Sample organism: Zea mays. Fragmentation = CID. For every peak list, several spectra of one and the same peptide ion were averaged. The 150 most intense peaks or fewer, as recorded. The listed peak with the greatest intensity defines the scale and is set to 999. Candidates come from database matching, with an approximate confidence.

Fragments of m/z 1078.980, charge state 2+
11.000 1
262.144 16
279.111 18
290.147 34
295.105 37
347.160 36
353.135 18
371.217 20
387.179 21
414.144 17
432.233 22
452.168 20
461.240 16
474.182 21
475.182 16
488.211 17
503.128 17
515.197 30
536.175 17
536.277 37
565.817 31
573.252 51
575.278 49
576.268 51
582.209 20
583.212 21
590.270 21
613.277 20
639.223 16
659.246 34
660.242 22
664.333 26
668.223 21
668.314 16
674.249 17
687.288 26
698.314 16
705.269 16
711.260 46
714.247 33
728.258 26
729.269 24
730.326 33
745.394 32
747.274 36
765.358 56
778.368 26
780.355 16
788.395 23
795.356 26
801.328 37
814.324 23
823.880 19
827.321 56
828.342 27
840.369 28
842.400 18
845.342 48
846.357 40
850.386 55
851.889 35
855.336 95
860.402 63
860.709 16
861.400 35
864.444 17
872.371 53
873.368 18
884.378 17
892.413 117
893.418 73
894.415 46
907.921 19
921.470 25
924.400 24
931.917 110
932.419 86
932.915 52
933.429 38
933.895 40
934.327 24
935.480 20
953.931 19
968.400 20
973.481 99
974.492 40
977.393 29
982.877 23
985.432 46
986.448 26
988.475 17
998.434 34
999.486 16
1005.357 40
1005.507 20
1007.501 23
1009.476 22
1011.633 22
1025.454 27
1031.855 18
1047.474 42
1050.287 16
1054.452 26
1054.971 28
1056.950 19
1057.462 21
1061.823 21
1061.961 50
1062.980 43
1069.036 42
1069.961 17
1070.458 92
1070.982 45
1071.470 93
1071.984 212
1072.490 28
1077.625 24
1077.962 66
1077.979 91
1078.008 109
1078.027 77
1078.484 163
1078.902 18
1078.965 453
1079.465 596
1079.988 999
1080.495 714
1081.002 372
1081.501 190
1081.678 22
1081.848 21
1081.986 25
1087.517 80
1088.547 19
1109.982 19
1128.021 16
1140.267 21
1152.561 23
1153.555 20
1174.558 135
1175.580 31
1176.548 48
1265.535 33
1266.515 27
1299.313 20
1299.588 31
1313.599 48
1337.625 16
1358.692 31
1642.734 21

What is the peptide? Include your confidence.
YMYGGSSVC[+57.0215]FINNQFVDR (99%)

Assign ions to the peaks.
- y2, 290.147
- b2, 295.105
- b4, 515.197
- y4, 536.277
- b6, 659.246
- b6 isotope, 660.242
- y5, 664.333
- b7-H2O, 728.258
- b7-H2O isotope, 729.269
- y6, 778.368
- b8-H2O, 827.321
- b8, 845.342
- b8 isotope, 846.357
- y15^2+, 850.386
- y7, 892.413
- y7 isotope, 893.418
- y7 2nd isotope, 894.415
- y16^2+, 931.917
- y16^2+ isotope, 932.419
- y16^2+ 2nd isotope, 932.915
- y16^2+ 3rd isotope, 933.429
- y8-NH3, 988.475
- b9, 1005.357
- y8, 1005.507
- precursor-H2O^2+, 1069.961
- precursor-NH3^2+, 1070.458
- precursor^2+, 1078.965
- precursor^2+ isotope, 1079.465
- y9, 1152.561
- y9 isotope, 1153.555
- b11, 1265.535
- y14, 1642.734

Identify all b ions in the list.
b2, b4, b6, b8, b9 and b11.